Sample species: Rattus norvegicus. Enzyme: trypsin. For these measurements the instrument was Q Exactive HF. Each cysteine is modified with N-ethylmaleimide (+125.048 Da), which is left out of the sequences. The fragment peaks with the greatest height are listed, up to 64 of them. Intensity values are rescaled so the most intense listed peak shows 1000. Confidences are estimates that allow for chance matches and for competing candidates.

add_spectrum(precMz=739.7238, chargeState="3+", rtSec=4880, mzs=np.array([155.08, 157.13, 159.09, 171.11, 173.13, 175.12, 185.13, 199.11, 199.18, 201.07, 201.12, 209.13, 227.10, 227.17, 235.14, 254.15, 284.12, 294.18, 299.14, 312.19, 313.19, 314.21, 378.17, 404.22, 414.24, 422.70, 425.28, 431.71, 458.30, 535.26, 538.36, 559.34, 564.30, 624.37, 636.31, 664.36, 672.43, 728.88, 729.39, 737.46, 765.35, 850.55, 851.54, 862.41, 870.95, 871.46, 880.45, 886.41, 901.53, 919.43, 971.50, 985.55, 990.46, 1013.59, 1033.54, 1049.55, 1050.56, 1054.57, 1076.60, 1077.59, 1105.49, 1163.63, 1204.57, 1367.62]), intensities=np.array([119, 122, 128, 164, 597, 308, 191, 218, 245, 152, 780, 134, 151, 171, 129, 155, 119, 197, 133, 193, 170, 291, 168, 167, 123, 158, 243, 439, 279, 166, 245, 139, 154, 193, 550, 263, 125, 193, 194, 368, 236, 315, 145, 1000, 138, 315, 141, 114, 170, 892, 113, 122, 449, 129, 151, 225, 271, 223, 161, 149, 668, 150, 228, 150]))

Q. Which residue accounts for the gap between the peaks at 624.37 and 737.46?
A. Gap: 113.09 | Match: leucine or isoleucine (L/I) | Residue mass: 113.08

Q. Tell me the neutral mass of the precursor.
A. Take the m/z, subtract 1.00728, multiply what remains by 3, and you get 2216.150 Da.

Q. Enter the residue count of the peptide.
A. Residue count: 20.

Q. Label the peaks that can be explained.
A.
862.41,y7
919.43,y8
1105.49,y10
636.31,y5
990.46,y9
431.71,y7 2+
737.46,b7
850.55,b8
175.12,y1
538.36,internal PTLLL
199.18,internal LL-CO
425.28,internal PTLL
765.35,y6
1204.57,y11
199.11,internal PT
294.18,internal PTL-H2O
312.19,internal PTL
624.37,b6
185.13,b2
227.17,internal LL
313.19,b3
378.17,internal YVD
404.22,y3
535.26,y4
171.11,internal PT-CO
422.70,y7-H2O 2+
227.10,internal PE
1367.62,y12
1013.59,b9
157.13,a2
155.08,internal GP
284.12,internal GPE

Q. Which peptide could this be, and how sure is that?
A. IAQPTLLLYVDAGPETMTQR, 0.99

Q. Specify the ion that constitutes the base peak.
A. m/z 862.41 is due to y7, that is, the last 7 residues (PETMTQR), charge 1+.

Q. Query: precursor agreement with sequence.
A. Taking 739.7243 as the calculated m/z, the error equals -0.7 ppm.